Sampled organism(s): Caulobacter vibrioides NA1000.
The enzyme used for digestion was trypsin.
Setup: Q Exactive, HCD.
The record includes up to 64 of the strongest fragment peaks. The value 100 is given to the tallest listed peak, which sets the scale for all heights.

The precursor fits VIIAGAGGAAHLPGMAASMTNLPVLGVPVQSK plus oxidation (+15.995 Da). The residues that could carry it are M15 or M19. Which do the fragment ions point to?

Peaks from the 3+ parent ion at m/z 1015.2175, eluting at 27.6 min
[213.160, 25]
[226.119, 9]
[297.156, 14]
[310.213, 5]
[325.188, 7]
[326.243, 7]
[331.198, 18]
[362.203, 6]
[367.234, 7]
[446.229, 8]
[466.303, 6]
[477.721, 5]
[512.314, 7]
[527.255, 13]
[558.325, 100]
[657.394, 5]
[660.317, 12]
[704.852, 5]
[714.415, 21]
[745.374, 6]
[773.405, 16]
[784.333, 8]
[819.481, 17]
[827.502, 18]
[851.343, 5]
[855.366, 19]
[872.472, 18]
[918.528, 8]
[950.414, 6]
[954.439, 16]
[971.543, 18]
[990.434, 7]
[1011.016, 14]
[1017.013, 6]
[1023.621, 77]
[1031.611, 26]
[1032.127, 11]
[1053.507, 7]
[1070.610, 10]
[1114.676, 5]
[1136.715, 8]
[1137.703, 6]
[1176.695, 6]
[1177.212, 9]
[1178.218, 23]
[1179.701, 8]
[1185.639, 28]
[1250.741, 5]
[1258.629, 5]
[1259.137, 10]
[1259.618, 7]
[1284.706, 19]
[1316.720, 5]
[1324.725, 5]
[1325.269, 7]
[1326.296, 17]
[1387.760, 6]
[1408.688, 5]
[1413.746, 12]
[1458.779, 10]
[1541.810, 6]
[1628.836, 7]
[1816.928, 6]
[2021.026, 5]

Modification at M19 explains b18^2+ at 773.405, b16 at 1387.760 and b17 at 1458.779; modification at M15 does not. Result: site M19, VIIAGAGGAAHLPGMAASM(+15.99)TNLPVLGVPVQSK.

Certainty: 99%
Annotated peaks: 362.203 [y3], 558.325 [y5], 657.394 [y6], 714.415 [y7], 827.502 [y8], 1023.621 [y10], 512.314 [y10^2+], 1136.715 [y11], 1250.741 [y12], 213.160 [b2], 326.243 [b3], 918.528 [b11], 1031.611 [b12], 1316.720 [b15], 1387.760 [b16], 1458.779 [b17], 773.405 [b18^2+], 2021.026 [b22], 1011.016 [b22^2+], 1185.639 [b26-NH3^2+], 310.213 [int LPV], 325.188 [int NLP], 367.234 [int PVLG], 466.303 [int PVLGV]